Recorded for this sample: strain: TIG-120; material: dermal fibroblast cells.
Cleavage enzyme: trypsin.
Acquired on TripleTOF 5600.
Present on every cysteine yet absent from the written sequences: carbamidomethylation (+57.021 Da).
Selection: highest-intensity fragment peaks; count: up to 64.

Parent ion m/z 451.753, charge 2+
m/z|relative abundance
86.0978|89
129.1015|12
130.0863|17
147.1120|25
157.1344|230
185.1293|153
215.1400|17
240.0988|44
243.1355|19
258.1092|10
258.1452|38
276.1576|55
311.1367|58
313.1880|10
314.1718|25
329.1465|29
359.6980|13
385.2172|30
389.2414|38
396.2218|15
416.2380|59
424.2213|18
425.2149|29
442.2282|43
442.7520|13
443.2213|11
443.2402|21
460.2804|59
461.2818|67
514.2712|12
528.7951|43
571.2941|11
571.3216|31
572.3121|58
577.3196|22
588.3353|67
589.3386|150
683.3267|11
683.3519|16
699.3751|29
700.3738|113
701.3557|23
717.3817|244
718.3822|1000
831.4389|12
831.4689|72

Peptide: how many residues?
It contains 8 residues.

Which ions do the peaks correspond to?
86.10  L/I immonium
130.09  y_1-NH3
147.11  y_1
157.13  a_2
185.13  b_2
215.14  int(IE-CO)
243.14  int(IE)
314.17  b_3
359.70  y_6 2+
416.24  y_7 2+
425.21  b_4-H2O
442.75  parent-H2O 2+
443.22  b_4
443.24  parent-NH3 2+
460.28  y_4
571.32  y_5-H2O
572.31  y_5-NH3
589.34  y_5
700.37  y_6-H2O
701.36  y_6-NH3
718.38  y_6
831.47  y_7

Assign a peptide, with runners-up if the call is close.
AIEEANKK, 0.85; ALEQALEK isolated at M+1, 0.10
The evidence is split between these peptides.